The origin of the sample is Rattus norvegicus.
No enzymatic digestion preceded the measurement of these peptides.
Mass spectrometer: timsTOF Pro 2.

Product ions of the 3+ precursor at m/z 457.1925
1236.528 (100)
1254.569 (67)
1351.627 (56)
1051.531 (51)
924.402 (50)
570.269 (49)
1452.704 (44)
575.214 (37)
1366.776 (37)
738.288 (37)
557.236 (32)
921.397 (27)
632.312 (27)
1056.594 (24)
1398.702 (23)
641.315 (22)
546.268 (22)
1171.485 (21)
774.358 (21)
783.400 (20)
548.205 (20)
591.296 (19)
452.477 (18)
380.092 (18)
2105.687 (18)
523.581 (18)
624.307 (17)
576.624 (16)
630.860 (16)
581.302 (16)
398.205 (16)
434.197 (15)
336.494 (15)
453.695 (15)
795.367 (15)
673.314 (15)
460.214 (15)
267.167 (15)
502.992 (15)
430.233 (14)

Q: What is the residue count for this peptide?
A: 11 residues long.

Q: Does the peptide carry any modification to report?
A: No, there is none to report.

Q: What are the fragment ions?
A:
  398.21 y3
  632.31 y5
  795.37 y6
  924.40 y7
  570.27 y9 2+
  1254.57 y10
  575.21 b5
  738.29 b6
  453.70 y7-H2O 2+
  1236.53 y10-H2O
  557.24 b5-H2O

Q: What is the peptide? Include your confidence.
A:
  DDSKEYFSKHN	good, 90%

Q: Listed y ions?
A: y3, y5, y6, y7, y9 and y10.

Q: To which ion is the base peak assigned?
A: m/z 1236.528 corresponds to y10-H2O, i.e. the last 10 residues (DSKEYFSKHN), charge 1+ after loss of water.

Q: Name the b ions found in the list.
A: b5 and b6.